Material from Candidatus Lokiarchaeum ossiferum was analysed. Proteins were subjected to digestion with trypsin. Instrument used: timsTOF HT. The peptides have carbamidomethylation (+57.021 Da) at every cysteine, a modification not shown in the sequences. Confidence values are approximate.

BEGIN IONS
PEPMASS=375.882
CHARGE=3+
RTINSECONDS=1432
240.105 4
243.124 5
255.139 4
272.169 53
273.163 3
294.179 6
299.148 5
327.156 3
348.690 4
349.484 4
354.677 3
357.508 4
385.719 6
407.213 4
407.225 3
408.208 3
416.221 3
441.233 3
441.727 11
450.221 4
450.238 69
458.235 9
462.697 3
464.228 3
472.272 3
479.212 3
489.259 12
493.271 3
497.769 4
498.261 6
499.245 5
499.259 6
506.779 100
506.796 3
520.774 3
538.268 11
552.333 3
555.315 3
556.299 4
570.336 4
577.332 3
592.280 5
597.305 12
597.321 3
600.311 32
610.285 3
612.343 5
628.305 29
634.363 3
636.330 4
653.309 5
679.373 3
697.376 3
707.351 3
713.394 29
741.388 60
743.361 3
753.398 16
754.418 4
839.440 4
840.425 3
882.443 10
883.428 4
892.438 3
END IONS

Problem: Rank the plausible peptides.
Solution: ILEGVRGEPR (almost certain, 99%)

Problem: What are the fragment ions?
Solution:
- y2 +PR, 272.169
- y4 +GE, 458.235
- y6 +VR, 713.394
- y7 2+ +G, 385.719
- y8 2+ +E, 450.238
- y9 2+ +L, 506.779
- y5-NH3, 597.305
- y6-NH3 2+, 348.690
- y7-NH3, 753.398
- y8-NH3, 882.443
- y8-H2O 2+, 441.233
- y8-NH3 2+, 441.727
- y9-H2O 2+, 497.769
- y9-NH3 2+, 498.261

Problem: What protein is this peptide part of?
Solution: Acetate--CoA ligase [ADP-forming] I (NEF87_001703, A0ABY6HPG9), residues 654 to 663.

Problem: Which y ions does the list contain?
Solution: y2, y4, y6, y7, y8 and y9.

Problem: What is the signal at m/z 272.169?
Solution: Peak at m/z 272.169, assigned y2: the last 2 residues (PR), charge 1+.

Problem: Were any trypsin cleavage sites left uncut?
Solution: 1 found, after R6.